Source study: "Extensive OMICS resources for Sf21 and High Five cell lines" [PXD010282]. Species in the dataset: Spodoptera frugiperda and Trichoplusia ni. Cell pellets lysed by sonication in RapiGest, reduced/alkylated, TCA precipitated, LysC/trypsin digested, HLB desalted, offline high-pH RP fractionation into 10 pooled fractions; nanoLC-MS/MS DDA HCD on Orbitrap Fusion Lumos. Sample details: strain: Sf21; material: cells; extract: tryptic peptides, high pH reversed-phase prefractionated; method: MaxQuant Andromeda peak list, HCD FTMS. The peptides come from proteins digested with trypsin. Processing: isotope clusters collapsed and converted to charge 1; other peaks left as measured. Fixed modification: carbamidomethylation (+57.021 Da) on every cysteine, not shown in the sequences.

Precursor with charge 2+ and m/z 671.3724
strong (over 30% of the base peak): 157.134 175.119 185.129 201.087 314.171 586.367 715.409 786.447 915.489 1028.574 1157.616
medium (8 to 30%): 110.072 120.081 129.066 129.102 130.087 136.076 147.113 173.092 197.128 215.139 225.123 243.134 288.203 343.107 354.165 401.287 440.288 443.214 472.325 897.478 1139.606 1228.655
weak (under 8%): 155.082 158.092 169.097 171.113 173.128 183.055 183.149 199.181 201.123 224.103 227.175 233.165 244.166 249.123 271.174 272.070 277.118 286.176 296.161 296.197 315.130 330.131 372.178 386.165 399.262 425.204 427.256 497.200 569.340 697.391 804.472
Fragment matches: 157.134 -> a2, 158.092 -> y1-17, 173.092 -> int. AE-28, 175.119 -> y1, 185.129 -> b2, 199.181 -> int. LL-28, 201.087 -> int. AE, 215.139 -> int. EL-28, 225.123 -> int. EL-18, 227.175 -> int. LL, 243.134 -> int. EL, 271.174 -> y2-17, 286.176 -> a3, 288.203 -> y2, 296.161 -> b3-18, 314.171 -> b3, 315.130 -> int. AEN, 330.131 -> int. EAE, 354.165 -> int. ELE-18, 372.178 -> int. ELE, 386.165 -> int. AENA, 399.262 -> a4, 401.287 -> y3, 427.256 -> b4, 443.214 -> int. AELE, 472.325 -> y4, 569.340 -> y5-17, 586.367 -> y5, 715.409 -> y6, 786.447 -> y7, 897.478 -> y8-18, 915.489 -> y8, 1028.574 -> y9, 1139.606 -> y10-18, 1157.616 -> y10, 1228.655 -> y11
Sequences that fit:
1. IAELEAENALLR	confident, 99%
Formula: C58H100N16O20
Theoretical neutral mass: 1340.7300 Da
Mass error: +0.2 ppm
Share of listed intensity explained: 80%
Bonds covered: 11 of 11
From protein: SFRICE_001658 (LOC118276252, A0A2H1VHI0)
Organism: Spodoptera frugiperda